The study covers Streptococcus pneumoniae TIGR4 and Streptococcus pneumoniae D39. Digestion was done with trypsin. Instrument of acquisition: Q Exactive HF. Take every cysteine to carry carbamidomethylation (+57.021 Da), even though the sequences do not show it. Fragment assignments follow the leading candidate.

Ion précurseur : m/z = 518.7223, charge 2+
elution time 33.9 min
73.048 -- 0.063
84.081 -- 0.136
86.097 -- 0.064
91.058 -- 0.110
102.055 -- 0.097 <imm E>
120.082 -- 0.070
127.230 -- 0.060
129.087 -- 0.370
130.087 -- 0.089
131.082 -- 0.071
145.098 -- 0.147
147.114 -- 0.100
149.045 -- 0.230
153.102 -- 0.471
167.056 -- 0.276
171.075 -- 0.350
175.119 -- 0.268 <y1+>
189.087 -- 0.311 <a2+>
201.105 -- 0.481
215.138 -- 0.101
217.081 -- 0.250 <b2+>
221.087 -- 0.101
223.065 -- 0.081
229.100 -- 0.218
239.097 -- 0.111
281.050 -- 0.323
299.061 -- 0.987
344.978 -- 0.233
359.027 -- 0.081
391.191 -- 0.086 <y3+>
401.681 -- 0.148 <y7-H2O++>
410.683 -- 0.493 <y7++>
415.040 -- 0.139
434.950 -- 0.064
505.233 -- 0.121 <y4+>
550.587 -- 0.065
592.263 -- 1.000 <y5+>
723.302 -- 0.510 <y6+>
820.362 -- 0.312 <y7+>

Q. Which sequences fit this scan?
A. TDPMSNSER
Chance of being right: 0.99
Alternatives: none found